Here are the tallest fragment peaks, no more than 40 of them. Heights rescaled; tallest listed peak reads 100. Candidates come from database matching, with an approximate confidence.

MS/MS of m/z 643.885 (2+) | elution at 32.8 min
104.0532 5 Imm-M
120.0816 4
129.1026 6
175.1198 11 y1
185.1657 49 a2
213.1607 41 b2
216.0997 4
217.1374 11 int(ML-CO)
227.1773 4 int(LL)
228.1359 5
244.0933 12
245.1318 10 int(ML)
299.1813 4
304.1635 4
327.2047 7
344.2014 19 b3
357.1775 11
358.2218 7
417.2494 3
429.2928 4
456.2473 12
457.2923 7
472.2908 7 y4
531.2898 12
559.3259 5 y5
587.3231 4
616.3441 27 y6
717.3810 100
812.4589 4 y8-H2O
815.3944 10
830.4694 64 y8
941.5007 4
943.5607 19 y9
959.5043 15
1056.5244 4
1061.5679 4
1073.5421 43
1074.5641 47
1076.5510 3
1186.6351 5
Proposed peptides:
1. LVMLLTGSPSIR (confident)
PTMs: none | Elemental formula: C57H103N15O16S | Calculated monoisotopic mass: 1285.7428 Da | Intensity explained: 45% | Protein match: Aspartate--tRNA(Asp/Asn) ligase (aspS, Q725Q7) | Protein positions: 555-566 | Neutral mass: 1285.755 Da
Likely co-fragmented peptide: VLNEIWNIER (2+, m/z 643.35): 304.1635 (y2), 327.2047 (b3), 417.2494 (y3), 456.2473 (b4), 531.2898 (y4), 959.5043 (y7), 1073.5421 (y8)

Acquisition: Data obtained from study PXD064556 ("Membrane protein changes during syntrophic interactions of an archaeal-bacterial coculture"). The study covers Nitratidesulfovibrio vulgaris str. Hildenborough and Methanococcus maripaludis S2. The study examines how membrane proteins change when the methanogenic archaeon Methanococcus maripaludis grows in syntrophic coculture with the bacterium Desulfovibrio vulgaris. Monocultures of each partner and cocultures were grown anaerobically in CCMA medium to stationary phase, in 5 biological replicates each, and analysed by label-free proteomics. Recorded for this sample: material: whole cells; medium: CCMA medium, anaerobic, 37 °C; time: stationary phase. Digestion enzyme: trypsin. Instrument used: Orbitrap Exploris 480. Fragmentation used: HCD.